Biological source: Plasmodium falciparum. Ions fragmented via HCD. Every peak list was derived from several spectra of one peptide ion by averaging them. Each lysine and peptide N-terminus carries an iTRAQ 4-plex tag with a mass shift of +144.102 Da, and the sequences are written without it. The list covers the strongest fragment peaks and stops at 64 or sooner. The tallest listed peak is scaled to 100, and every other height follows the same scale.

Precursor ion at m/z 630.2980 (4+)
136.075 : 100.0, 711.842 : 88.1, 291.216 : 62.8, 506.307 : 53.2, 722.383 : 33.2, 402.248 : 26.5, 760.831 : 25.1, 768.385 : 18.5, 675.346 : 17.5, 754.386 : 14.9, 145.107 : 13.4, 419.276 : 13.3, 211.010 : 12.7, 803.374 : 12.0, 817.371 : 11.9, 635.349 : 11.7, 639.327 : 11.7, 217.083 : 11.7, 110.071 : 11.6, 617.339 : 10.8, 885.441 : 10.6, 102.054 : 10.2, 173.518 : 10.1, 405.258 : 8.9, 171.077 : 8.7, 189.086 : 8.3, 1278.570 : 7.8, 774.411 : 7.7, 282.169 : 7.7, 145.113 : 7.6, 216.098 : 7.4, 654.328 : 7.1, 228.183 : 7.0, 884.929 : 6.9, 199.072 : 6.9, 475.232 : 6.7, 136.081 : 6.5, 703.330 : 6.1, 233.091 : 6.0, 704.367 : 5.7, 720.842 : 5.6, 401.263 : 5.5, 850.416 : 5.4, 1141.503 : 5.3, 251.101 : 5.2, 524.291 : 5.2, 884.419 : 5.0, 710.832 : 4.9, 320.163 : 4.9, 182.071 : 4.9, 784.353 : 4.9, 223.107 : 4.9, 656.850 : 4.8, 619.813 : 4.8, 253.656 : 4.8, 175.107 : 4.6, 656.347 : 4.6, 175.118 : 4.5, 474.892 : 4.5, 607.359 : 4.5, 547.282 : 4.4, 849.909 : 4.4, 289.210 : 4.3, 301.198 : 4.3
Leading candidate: HLEDLERSNS[Phospho]DIYSESQK
Probability correct: 80%
Lower-ranked matches: HLEDLERS[Phospho]NSDIYSESQK (confidence 20%)
The site of the modification is ambiguous.
Species: Plasmodium falciparum
Fragment ions (top candidate): imm(E) = 102.054; imm(H) = 110.071; imm(Y) = 136.075; tag ion = 145.107; internal SE-CO = 189.086; internal SE-H2O = 199.072; internal SQ = 216.098; internal SE = 217.083; internal YS-CO = 223.107; internal YS-H2O = 233.091; internal YS = 251.101; y(3)²⁺ = 253.656; b(1) = 282.169; y(1) = 291.216; b(4)²⁺ = 320.163; y(2)-H2O = 401.263; y(2)-NH3 = 402.248; y(2) = 419.276; y(3) = 506.307; b(3) = 524.291; y(4)-H2O = 617.339; b(9)²⁺ = 619.813; y(4) = 635.349; b(4) = 639.327; b(10)-H3PO4²⁺ = 654.328; b(10)²⁺ = 703.330; y(5)-H2O = 704.367; b(11)-H3PO4²⁺ = 711.842; y(5) = 722.383; b(11)²⁺ = 760.831; b(12)-H3PO4²⁺ = 768.385; b(12)²⁺ = 817.371; b(13)-H3PO4²⁺ = 849.909; b(13)-H3PO4²⁺ isotope = 850.416; y(6) = 885.441